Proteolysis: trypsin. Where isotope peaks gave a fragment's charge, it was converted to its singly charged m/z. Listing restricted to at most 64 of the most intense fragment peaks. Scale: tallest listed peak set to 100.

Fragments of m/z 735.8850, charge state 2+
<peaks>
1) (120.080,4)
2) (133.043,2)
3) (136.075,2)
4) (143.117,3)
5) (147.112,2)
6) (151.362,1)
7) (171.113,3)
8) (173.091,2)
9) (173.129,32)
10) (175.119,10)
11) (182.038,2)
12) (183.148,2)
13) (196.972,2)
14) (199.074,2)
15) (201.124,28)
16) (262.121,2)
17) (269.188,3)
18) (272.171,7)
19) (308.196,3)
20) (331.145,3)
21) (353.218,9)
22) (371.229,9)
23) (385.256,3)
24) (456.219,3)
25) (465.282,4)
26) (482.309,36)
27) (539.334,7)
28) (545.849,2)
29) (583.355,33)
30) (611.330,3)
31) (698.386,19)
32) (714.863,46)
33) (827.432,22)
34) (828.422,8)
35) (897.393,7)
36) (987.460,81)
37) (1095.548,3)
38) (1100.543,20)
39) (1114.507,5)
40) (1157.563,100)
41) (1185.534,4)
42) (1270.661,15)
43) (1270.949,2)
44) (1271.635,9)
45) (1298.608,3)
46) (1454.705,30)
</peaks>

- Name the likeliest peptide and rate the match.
  SLLGLC[+57.0215]EDTPPIR
Estimated confidence: 99%

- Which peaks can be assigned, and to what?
  immonium C(cam) 133.043
internal-LG-28 143.117
internal-LG 171.113
a2 173.129
y1 175.119
b2 201.124
internal-PPI 308.196
internal-GLC[+57.0215] 331.145
b4-18 353.218
b4 371.229
y3 385.256
y4-17 465.282
y4 482.309
y5 583.355
y6 698.386
y7 827.432
y8 987.460
y9 1100.543
y10 1157.563
y11 1270.661

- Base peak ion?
  The ion observed at m/z 1157.563 is y10. It represents the last 10 residues (GLCEDTPPIR), charge 1+.

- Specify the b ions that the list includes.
  b2 and b4.

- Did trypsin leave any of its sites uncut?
  Zero.

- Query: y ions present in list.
  y1, y3, y4, y5, y6, y7, y8, y9, y10 and y11.